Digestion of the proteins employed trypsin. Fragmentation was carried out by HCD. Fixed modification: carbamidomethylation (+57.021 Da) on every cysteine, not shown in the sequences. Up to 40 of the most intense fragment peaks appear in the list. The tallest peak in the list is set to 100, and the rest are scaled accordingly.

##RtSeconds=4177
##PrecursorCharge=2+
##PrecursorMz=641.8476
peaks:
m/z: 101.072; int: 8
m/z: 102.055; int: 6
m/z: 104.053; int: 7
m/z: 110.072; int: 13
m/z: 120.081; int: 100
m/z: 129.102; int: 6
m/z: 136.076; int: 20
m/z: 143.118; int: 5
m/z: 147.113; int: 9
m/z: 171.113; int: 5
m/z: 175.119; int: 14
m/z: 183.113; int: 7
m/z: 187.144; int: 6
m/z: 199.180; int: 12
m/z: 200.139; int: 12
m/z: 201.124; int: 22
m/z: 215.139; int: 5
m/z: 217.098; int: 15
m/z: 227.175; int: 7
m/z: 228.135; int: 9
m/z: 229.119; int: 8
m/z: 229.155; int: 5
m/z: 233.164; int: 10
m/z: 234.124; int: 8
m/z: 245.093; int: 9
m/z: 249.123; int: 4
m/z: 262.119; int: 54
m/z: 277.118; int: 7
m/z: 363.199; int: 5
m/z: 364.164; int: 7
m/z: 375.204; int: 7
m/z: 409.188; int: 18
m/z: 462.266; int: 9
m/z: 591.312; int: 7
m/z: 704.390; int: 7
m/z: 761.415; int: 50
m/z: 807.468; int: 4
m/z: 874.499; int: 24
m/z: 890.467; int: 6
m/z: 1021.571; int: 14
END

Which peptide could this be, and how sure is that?
FNFLGLEVSTR
Estimated confidence: 99%

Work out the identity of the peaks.
imm. F 120.081; b2+ 262.119; y7+ 761.415; y8+ 874.499; internal EV-CO 201.124; b3+ 409.188; y9+ 1021.571; y1+ 175.119; y4+ 462.266; b2-NH3+ 245.093; a2+ 234.124; internal EV 229.119; internal NFL 375.204; y5+ 591.312; y6+ 704.390; imm. E 102.055; internal LG-CO 143.118; y3+ 363.199; internal LG 171.113